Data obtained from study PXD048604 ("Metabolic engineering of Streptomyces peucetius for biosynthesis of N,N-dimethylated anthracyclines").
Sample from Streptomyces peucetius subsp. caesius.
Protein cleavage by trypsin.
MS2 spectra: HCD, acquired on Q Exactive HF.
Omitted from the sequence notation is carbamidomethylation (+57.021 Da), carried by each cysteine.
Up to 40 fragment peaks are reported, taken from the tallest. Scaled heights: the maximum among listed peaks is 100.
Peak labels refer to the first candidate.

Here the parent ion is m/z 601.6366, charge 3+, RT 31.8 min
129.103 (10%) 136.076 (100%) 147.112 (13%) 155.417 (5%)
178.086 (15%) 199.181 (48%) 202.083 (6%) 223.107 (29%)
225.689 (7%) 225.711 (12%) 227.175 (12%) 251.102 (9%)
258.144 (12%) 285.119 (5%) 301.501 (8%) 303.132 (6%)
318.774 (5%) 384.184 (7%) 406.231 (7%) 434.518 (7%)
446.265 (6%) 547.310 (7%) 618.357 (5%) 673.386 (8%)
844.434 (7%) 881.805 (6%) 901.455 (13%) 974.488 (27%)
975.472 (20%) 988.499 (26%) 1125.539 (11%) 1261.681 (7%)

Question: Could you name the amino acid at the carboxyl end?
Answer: K, lysine.

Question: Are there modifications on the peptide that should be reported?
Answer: No.

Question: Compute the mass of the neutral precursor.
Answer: From (m/z − 1.00728) × 3 we get 1801.888 Da.

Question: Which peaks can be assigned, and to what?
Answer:
  147.112 y1 +K
  446.265 y4 +GLE
  547.310 y5 +T
  618.357 y6 +A
  844.434 y8 +PE
  901.455 y9 +G
  988.499 y10 +S
  1125.539 y11 +H
  251.102 b2 +YS
  129.103 y1-H2O
  258.144 y2-H2O
  223.107 a2
  202.083 internal-SN
  285.119 internal-SNT-H2O
  303.132 internal-SNT
  136.076 imm(Y)

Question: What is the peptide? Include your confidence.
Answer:
- YSNTVLHSGPEATGLEK (99%)

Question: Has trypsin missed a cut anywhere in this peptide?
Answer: Zero missed sites.